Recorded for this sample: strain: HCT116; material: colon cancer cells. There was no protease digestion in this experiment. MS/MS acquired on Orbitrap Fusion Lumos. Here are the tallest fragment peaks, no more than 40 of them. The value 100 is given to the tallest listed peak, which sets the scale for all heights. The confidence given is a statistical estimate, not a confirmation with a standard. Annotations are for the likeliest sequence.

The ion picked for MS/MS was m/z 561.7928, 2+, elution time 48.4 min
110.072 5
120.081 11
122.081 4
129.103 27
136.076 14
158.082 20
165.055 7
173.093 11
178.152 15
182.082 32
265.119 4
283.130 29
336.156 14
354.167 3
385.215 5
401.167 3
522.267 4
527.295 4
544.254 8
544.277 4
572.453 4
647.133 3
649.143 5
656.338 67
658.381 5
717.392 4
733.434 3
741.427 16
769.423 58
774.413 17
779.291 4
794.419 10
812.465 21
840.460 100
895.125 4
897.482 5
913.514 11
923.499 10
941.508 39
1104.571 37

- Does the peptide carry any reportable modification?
  No modification to report.

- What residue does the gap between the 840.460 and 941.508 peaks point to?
  A gap of 101.048 fits threonine (T), residue mass 101.048.

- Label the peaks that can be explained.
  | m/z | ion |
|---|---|
| 182.082 | y1 +Y |
| 283.130 | y2 +T |
| 354.167 | y3 +A |
| 527.295 | b4 |
| 656.338 | b5 +E |
| 769.423 | b6 +I |
| 385.215 | b6(2+) |
| 840.460 | b7 +A |
| 941.508 | b8 +T |
| 265.119 | y2-18 |
| 336.156 | y3-18 |
| 923.499 | b8-18 |
| 741.427 | a6 |
| 812.465 | a7 |
| 913.514 | a8 |
| 173.093 | AT internal |
| 136.076 | imm Y |

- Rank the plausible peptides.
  {"RLEQEIATY": "fairly confident", "ARLEGEIATY": "doubtful"}

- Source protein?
  Keratin, type I cytoskeletal 20 (KRT20, P35900), residues 362 to 370 (not unique: other genes encoding it, 7).

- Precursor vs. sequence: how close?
  Using the theoretical m/z of 561.7931, one obtains an error of -0.6 ppm.

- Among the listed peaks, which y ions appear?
  y1, y2 and y3.

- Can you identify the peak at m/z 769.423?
  The peak at m/z 769.423 is the ion b6, which here means the first 6 residues (RLEQEI), charge 1+.